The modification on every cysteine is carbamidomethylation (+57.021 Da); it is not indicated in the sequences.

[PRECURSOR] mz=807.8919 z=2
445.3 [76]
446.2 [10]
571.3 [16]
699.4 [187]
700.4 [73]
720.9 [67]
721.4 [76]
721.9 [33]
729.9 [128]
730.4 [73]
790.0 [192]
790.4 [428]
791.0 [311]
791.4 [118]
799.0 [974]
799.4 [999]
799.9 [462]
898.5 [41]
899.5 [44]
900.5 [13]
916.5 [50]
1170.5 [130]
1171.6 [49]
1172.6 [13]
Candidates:
1. RGELQDMQPDGRGR (confidence 0.90)
Mods: none
Formula: C63H107N25O23S
Intensity explained: 39%
Backbone bonds with an ion: 3 of 13
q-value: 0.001
Order taken from the database: G2-D6, M7-D10, G11-R14
Assigned peaks: y4 at 445.3, y8 at 916.5, y13++ at 729.9, b6 at 699.4, b10 at 1170.5, y8-H2O at 898.5, y8-NH3 at 899.5, parent-H2O++ at 799.0, y4 isotope at 446.2, b6 isotope at 700.4, y8-NH3 isotope at 900.5, b10 isotope at 1171.6

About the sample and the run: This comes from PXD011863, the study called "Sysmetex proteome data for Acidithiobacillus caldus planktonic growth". The material is from Acidithiobacillus caldus. The protein sample was treated with trypsin for digestion. Instrument | LTQ Orbitrap Elite. MS2 resolution: low (0.5 m/z tolerance).